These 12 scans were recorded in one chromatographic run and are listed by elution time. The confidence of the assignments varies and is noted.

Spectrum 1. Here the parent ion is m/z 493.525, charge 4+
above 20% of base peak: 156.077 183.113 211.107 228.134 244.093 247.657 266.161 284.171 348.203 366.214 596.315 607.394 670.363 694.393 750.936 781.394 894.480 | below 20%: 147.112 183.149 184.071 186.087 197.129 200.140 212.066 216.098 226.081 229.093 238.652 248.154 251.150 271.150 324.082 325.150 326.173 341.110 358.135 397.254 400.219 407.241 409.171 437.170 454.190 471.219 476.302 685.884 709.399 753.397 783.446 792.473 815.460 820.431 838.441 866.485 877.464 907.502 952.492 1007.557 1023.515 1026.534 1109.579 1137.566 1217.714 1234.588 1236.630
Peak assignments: no ion series assigned
Proposed peptide: no peptide assigned

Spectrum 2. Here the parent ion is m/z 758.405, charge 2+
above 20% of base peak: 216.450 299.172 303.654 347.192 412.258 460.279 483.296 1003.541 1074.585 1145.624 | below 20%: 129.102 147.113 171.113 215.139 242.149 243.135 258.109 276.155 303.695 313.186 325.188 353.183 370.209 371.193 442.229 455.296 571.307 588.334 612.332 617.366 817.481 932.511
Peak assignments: 147.113: y1 +K | 276.155: y2 +E | 347.192: y3 +A | 460.279: y4 +I | 571.307: b4 | 129.102: y1-H2O
Proposed peptide: EWVREAREIAEK (prob. 75%)

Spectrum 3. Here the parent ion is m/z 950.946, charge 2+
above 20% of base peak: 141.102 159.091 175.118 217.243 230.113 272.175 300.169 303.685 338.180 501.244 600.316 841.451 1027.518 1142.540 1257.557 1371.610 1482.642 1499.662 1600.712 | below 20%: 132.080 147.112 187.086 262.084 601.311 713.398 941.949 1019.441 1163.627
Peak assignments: no ion series assigned
Proposed peptide: not identified
Seems to contain ions of: LWTQNDDGEQIVYYR (2+, m/z 950.45): 175.118: y1 | 300.169: b2 | 338.180: y2 | 501.244: y3 | 600.316: y4 | 713.398: y5 | 841.451: y6 | 1027.518: y8 | 1371.610: y11

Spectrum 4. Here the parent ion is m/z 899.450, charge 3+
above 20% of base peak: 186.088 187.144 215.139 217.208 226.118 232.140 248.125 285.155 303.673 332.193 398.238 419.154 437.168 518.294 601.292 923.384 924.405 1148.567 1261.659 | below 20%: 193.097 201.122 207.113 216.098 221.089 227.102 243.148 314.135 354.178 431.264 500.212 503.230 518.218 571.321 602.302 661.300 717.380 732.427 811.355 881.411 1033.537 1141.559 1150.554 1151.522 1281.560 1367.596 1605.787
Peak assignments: no ion series assigned
Proposed peptide: unknown

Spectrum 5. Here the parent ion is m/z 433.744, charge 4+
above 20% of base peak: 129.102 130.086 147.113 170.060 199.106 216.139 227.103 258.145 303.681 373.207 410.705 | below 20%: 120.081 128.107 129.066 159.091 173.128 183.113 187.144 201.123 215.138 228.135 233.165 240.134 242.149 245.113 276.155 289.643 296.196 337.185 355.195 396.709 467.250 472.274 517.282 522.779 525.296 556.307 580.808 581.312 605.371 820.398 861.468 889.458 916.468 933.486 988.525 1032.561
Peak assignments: no ion series assigned
Proposed peptide: no peptide assigned

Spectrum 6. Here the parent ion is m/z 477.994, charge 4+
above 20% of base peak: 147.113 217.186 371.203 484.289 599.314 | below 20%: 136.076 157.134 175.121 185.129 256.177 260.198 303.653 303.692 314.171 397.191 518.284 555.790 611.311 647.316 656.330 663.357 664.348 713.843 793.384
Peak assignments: no ion series assigned
Proposed peptide: unknown

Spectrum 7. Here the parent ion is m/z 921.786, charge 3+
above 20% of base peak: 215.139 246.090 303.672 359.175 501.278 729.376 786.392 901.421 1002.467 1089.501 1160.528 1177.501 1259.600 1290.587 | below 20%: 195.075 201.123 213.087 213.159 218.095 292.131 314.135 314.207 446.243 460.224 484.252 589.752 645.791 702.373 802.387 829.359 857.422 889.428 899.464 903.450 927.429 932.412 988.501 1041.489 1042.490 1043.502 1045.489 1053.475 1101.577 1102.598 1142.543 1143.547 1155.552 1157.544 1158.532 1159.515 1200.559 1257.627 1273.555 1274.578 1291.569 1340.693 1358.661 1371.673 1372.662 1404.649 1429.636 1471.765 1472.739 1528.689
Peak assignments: no ion series assigned
Proposed peptide: no reliable match
Seems to contain ions of: NMITGAAQM(+15.99)DGAILVVASTDGPMPQTR (3+, m/z 921.11): 246.090: b2 | 359.175: b3 | 460.224: b4 | 501.278: y4 | 729.376: y6 | 786.392: y7 | 901.421: y8 | 1002.467: y9 | 1089.501: y10 | 1177.501: b12 | 1259.600: y12 | 1290.587: b13 | 1471.765: y14

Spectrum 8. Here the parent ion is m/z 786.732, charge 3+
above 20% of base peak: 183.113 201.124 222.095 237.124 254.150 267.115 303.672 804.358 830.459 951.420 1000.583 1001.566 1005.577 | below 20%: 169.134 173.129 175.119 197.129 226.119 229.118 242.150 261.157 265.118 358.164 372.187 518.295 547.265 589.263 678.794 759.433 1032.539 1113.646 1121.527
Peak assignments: no ion series assigned
Proposed peptide: none found

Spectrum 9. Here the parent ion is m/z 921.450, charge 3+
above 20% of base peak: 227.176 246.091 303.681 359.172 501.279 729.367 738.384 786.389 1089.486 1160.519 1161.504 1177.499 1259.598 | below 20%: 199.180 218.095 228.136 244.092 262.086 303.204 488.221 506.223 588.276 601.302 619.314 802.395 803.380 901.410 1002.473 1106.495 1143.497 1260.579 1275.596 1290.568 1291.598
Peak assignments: no ion series assigned
Proposed peptide: no confident match
Seems to contain ions of: NMITGAAQM(+15.99)DGAILVVASTDGPMPQTR (3+, m/z 921.12): 246.091: b2 | 359.172: b3 | 501.279: y4 | 729.367: y6 | 786.389: y7 | 1002.473: y9 | 1177.499: b12 | 1259.598: y12

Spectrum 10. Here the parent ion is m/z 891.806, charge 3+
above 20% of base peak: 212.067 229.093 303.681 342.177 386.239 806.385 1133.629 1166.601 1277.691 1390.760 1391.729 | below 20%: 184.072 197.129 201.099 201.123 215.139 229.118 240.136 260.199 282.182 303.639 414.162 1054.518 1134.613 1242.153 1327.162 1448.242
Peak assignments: no ion series assigned
Proposed peptide: unidentified

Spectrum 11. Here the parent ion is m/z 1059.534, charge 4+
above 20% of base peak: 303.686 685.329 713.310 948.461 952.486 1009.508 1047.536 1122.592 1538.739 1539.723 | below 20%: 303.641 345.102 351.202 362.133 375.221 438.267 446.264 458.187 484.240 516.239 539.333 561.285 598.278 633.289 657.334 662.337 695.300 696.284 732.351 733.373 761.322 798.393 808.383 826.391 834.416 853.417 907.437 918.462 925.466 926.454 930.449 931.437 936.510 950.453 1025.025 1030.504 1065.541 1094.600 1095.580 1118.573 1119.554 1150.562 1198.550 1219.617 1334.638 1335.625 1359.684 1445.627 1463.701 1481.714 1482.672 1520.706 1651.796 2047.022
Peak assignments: no ion series assigned
Proposed peptide: unknown

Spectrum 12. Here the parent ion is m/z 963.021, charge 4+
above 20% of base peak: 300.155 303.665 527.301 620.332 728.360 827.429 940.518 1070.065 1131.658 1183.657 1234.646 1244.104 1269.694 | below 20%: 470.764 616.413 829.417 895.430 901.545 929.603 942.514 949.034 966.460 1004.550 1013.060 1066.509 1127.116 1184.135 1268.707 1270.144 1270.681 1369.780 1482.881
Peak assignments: no ion series assigned
Proposed peptide: unidentified

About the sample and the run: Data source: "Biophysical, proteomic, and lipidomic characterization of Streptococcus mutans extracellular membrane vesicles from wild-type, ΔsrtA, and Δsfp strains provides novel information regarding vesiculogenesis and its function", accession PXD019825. Species: Streptococcus mutans serotype C. Recorded for this sample: material: cytoplasmic membrane; medium: Terleckyj defined medium; genotype: wild type. enzyme=trypsin. Acquired on Q Exactive HF.